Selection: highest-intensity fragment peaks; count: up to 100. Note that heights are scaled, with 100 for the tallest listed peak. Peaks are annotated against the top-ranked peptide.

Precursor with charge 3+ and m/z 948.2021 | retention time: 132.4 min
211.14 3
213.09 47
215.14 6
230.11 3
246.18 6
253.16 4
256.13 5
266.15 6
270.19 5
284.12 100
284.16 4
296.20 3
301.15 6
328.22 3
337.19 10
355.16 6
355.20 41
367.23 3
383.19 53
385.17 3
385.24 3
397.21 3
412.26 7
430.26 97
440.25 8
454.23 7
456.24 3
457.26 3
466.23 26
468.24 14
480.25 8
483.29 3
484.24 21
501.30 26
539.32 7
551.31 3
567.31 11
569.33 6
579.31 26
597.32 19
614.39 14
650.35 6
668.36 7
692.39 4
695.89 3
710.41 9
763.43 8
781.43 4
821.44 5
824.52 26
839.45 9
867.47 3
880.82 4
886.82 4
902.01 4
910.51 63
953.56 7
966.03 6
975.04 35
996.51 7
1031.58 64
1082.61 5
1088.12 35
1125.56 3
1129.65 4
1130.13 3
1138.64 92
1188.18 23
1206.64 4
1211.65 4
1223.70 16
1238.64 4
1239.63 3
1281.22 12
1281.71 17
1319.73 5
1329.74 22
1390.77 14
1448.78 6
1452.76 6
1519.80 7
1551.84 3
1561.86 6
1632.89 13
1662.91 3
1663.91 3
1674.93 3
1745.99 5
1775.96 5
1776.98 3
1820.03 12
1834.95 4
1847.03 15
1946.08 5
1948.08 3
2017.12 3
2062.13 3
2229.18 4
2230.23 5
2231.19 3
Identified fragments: 246.18 (y2), 256.13 (b3), 412.26 (y4-H2O), 430.26 (y4), 483.29 (y5-H2O), 501.30 (y5), 551.31 (b6-NH3), 597.32 (y11-H2O++), 614.39 (y6), 824.52 (y8), 953.56 (y9), 1082.61 (y10), 1211.65 (y11), 2229.18 (b21)
Putative peptide: TGPKALPDAVTIIEPKEEEPILAPSVK
Assignment confidence: strong, 90%
PTMs: none
Calculated monoisotopic mass: 2841.5739 Da
Intensity explained: 18%
Protein: Small ribosomal subunit protein uS3 (RPS3, P05750)
Residues: 197-223
Species: Saccharomyces cerevisiae
Observed mass: 2841.584 Da
Stretches of unproven order: T1-P3, K4-K16, P20-I21, P24-S25, V26-K27

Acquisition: organism=Saccharomyces cerevisiae. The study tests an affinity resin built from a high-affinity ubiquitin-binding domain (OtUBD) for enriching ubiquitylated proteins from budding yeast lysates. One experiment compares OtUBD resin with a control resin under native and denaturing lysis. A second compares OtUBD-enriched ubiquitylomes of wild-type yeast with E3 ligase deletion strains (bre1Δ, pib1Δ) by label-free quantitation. Recorded for this sample: material: whole cell lysate, affinity pulldown eluate; medium: YPD; time: mid-exponential phase. Enzyme: trypsin. Instrument | Q Exactive.